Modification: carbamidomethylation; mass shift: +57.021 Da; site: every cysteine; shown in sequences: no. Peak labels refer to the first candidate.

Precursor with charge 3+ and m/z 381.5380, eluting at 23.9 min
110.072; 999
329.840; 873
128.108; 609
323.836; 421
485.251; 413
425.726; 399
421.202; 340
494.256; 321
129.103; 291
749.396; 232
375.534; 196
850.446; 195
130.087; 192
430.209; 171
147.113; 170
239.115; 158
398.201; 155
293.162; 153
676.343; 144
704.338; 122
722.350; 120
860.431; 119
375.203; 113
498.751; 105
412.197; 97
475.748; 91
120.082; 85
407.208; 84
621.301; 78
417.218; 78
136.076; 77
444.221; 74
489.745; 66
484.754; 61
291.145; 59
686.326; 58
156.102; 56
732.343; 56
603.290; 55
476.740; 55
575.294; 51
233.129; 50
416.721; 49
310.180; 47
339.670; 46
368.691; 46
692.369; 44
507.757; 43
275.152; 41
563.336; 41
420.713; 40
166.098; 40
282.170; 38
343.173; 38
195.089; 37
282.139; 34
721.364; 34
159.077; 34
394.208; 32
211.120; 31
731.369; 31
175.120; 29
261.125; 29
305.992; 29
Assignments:
147.113	y1 +K
310.180	y2 +Y
563.336	y4 +RP
282.170	y4++
692.369	y5 +E
749.396	y6 +G
375.203	y6++
850.446	y7 +T
425.726	y7++
494.256	y8++ +H
329.840	y8+++
156.102	b1 +(ac)-I
293.162	b2 +H
394.208	b3 +T
368.691	b6++ +GER
417.218	b7++ +P
498.751	b8++ +Y
129.103	y1-H2O
130.087	y1-NH3
416.721	y7-H2O++
485.251	y8-H2O++
275.152	b2-H2O
489.745	b8-H2O++
128.108	a1
375.534	prec-H2O+++
159.077	internal-TG
211.120	internal-HT-CO
233.129	internal-PY-CO
239.115	internal-HT
261.125	internal-PY
343.173	internal-GER
444.221	internal-TGER
110.072	H immonium
136.076	Y immonium
Suggested sequence: (ac)-IHTGERPYK
Confidence in the match: very likely, 85%
Also possible: (ac)-LHTGERPYK, long shot, 15%
I/L variants: identical fragment masses.
Chemical formula: C51H79N15O15; Precursor mass error: +3.6 ppm; Matched intensity: 69%; Bond coverage: 8 of 8; Precursor neutral mass: 1141.592 Da

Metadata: Derived from Homo sapiens. The peptides result from digestion with trypsin. Fragmentation was carried out by HCD.